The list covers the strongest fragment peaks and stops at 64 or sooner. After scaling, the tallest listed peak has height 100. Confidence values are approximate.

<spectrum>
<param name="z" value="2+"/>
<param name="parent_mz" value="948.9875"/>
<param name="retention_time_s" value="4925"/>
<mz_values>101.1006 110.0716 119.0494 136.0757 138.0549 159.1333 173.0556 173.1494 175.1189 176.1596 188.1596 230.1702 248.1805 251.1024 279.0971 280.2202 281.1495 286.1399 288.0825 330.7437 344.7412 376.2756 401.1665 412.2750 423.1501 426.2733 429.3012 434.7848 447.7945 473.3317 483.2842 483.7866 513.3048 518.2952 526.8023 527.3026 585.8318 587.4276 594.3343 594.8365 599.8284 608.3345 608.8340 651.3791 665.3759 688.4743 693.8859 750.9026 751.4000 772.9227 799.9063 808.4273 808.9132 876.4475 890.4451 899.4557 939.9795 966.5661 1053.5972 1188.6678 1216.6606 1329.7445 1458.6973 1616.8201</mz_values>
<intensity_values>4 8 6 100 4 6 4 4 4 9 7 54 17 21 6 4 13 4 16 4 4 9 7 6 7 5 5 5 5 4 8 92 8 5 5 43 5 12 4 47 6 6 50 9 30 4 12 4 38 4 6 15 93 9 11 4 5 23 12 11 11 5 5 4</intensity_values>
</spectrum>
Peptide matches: {"[TMT6plex]-K[TMT6plex]TYDSYLGDDYV": "high"}
Explained intensity: 58% | Bonds covered: 10 of 11 | Species: Bos taurus | Measured neutral mass: 1895.960 Da | Cleavage: one end was not made by the enzyme
Fragment assignments: immonium Y 136.0757 | int(GD) 173.0556 | cleaved tag 230.1702 | int(SY) 251.1024 | int(YD) 279.0971 | y2 281.1495 | int(LGD) 286.1399 | int(GDD) 288.0825 | int(LGDD) 401.1665 | b1 587.4276 | b6-H2O++ 599.8284 | b6++ 608.8340 | b7++ 665.3759 | b2 688.4743 | b8++ 693.8859 | b9++ 751.4000 | b10-H2O++ 799.9063 | b10++ 808.9132 | b11++ 890.4451 | prec-H2O++ 939.9795 | b4 966.5661 | b5 1053.5972 | a6 1188.6678 | b6 1216.6606 | b7 1329.7445 | b10 1616.8201

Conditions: Origin (species): Bos taurus. Conditions of this sample: material: serum. Cleaved with trypsin. MS used: Q Exactive.